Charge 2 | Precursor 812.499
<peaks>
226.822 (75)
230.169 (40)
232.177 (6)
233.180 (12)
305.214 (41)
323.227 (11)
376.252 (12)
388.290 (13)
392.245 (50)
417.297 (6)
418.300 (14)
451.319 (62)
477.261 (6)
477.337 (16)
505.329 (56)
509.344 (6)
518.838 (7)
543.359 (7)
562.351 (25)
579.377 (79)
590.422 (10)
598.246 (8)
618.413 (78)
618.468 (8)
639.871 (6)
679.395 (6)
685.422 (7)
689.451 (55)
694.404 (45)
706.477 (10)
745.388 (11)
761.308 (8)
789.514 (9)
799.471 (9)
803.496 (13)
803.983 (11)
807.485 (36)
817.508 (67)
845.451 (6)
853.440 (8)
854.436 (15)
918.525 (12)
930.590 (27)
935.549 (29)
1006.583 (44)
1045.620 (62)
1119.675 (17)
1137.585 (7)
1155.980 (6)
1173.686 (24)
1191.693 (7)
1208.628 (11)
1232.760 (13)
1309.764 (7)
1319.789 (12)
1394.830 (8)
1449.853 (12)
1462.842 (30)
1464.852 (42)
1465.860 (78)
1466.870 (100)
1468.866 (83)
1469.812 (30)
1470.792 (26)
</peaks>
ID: (tmtpro)-SLLAQLDQK(tmtpro) (0.99)
Mods: a TMTpro tag on the N-terminus and a TMTpro tag on K9
Formula: C60[13C]14H128N14[15N]4O21
Theoretical neutral mass: 1622.9853 Da
Cleavages seen: 8 of 8
Order not shown by the fragments: none
Marked peaks: cleaved tag = 305.214 | b1+ = 392.245 | y1+ = 451.319 | a2+ = 477.337 | b2+ = 505.329 | y2-NH3+ = 562.351 | y2+ = 579.377 | a3+ = 590.422 | b3+ = 618.413 | b4+ = 689.451 | y3+ = 694.404 | a5+ = 789.514 | parent-H2O++ = 803.496 | parent-NH3++ = 803.983 | y4+ = 807.485 | b5+ = 817.508 | y5-NH3+ = 918.525 | b6+ = 930.590 | y5+ = 935.549 | y6+ = 1006.583 | b7+ = 1045.620 | y7+ = 1119.675 | b8+ = 1173.686 | y8+ = 1232.760

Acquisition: Protease used: trypsin. The peptides were measured on Orbitrap Fusion Lumos.